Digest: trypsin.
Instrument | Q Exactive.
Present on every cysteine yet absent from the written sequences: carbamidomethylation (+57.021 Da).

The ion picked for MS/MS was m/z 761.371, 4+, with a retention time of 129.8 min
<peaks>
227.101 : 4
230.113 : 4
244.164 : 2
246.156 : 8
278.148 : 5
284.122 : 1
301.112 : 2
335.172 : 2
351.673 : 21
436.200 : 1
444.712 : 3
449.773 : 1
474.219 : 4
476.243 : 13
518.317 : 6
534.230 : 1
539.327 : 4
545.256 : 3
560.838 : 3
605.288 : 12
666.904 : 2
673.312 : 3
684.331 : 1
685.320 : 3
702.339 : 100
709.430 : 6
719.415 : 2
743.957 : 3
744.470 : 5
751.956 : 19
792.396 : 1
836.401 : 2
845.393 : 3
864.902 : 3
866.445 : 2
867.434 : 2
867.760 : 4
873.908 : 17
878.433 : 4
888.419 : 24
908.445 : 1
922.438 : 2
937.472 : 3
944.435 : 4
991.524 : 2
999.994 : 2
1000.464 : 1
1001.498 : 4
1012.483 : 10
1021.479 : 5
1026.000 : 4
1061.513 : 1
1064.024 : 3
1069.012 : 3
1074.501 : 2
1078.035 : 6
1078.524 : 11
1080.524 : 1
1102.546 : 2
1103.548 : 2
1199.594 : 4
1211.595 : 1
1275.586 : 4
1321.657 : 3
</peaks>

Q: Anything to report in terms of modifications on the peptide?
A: No.

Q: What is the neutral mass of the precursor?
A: The m/z less the proton mass (1.00728), all multiplied by 4, is 3041.455 Da.

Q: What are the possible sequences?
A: SEKEAQSPSPPHPVSMGPPTLWPETEAR
Probability correct: 0.99
Runners-up: nothing close

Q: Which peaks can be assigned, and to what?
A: 227.101 int. PE | 230.113 y4-NH3++ | 246.156 y2 | 351.673 y6++ | 436.200 y7-NH3++ | 444.712 y7++ | 474.219 b4 | 476.243 y4 | 545.256 b5 | 605.288 y5 | 673.312 b6 | 684.331 y6-H2O | 685.320 y6-NH3 | 702.339 y6 | 836.401 b16-H2O++ | 845.393 b16++ | 864.902 b17-H2O++ | 873.908 b17++ | 888.419 y7 | 922.438 b18++ | 944.435 b9 | 1001.498 y8 | 1012.483 b20-H2O++ | 1021.479 b20++ | 1069.012 b21-H2O++ | 1078.035 b21++ | 1102.546 y9 | 1103.548 y9 isotope | 1199.594 y10 | 1275.586 b12

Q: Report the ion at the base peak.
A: The ion y6 gives the peak at m/z 702.339; it corresponds to the last 6 residues (PETEAR), charge 1+.

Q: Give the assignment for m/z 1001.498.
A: m/z 1001.498, ion y8, the last 8 residues (LWPETEAR), charge 1+.

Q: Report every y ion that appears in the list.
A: y2, y4, y5, y6, y7, y8, y9 and y10.

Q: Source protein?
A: Microtubule-associated protein 1A (MAP1A, H9Z8Z8, Macaca mulatta), residues 2077 to 2104.